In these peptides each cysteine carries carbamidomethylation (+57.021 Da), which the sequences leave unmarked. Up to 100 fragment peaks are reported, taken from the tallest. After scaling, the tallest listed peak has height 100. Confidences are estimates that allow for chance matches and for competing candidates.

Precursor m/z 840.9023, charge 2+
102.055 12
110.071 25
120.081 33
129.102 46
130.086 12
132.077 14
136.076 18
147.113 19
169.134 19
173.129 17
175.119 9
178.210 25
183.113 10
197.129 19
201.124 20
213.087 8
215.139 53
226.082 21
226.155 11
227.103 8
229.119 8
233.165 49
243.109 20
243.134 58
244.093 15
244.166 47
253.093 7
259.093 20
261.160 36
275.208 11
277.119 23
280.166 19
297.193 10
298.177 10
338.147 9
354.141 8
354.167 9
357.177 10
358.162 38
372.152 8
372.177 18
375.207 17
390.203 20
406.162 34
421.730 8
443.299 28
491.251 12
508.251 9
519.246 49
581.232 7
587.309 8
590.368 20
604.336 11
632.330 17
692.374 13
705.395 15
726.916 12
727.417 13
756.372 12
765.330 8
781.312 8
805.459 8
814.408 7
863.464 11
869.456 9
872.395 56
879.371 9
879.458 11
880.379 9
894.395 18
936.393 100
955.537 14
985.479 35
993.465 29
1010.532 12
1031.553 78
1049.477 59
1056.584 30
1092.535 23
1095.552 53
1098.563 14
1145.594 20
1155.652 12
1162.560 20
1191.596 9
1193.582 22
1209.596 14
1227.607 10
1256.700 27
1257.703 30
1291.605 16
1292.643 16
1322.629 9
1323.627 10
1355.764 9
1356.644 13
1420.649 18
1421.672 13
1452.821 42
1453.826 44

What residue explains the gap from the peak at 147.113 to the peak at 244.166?
The match is proline (P): gap 97.053, residue mass 97.053.

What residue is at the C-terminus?
Lysine [K].

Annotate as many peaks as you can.
| m/z | ion |
|---|---|
| 147.113 | y1 |
| 244.166 | y2 |
| 375.207 | y3 |
| 765.330 | y6 |
| 879.371 | y7 |
| 936.393 | y8 |
| 1049.477 | y9 |
| 1162.560 | y10 |
| 1291.605 | y11 |
| 1420.649 | y12 |
| 261.160 | b2 |
| 390.203 | b3 |
| 519.246 | b4 |
| 632.330 | b5 |
| 129.102 | y1-H2O |
| 130.086 | y1-NH3 |
| 226.155 | y2-H2O |
| 872.395 | y8-CH4SO |
| 985.479 | y9-CH4SO |
| 1098.563 | y10-CH4SO |
| 1227.607 | y11-CH4SO |
| 1356.644 | y12-CH4SO |
| 233.165 | a2 |
| 491.251 | a4 |
| 604.336 | a5 |
| 354.167 | internal EEL-H2O |
| 372.177 | internal EEL |
| 406.162 | internal FEE |
| 102.055 | imm(E) |
| 120.081 | imm(F) |
| 880.379 | y7 isotope |
| 1421.672 | y12 isotope |

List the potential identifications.
IFEELIGNNM(ox)EMPK
Assignment confidence: 0.98

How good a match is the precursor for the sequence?
Taking 840.9022 as the calculated m/z, the error equals +0.1 ppm.

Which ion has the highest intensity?
Assignment for m/z 936.393: y8, i.e. the last 8 residues (GNNMEMPK), charge 1+.